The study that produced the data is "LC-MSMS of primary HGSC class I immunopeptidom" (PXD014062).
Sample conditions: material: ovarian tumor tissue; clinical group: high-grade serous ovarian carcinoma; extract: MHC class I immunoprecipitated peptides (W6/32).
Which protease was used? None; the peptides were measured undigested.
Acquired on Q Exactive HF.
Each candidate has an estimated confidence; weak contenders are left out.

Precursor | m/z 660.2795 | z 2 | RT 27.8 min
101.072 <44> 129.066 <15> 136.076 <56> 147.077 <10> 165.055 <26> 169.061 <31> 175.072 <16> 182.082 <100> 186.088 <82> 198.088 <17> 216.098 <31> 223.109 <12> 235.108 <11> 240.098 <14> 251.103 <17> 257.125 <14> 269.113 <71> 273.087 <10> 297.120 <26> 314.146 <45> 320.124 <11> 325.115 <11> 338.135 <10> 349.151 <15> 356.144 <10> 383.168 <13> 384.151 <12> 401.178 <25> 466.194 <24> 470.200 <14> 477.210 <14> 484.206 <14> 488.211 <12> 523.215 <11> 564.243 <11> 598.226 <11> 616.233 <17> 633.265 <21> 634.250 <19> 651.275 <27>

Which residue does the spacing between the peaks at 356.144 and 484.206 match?
Taking the difference yields 128.062, in agreement with glutamine (Q), residue mass 128.059.

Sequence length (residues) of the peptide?
It contains 12 residues.

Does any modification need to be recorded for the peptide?
Negative.

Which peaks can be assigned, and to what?
182.08	y1+ +Y
269.11	y2+ +S
356.14	y3+ +S
484.21	y4+ +Q
186.09	b2+ +GQ
314.15	b3+ +Q
401.18	b4+ +S
488.21	b5+ +S
651.28	b6+ +Y
251.10	y2-H2O+
338.14	y3-H2O+
466.19	y4-H2O+
169.06	b2-NH3+
297.12	b3-NH3+
383.17	b4-H2O+
384.15	b4-NH3+
470.20	b5-H2O+
633.27	b6-H2O+
634.25	b6-NH3+
147.08	internal SS-CO
175.07	internal SS
198.09	internal QS-H2O
216.10	internal QS
257.13	internal QQ
349.15	internal YGQ
477.21	internal YGQQ
101.07	immonium Q
136.08	immonium Y

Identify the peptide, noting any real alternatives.
GQQSSYGQQSSY 0.99

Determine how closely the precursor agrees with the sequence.
The deviation from the calculated m/z of 660.2786 is +1.4 ppm.

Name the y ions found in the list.
y1, y2, y3 and y4.

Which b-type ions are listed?
b2, b3, b4, b5 and b6.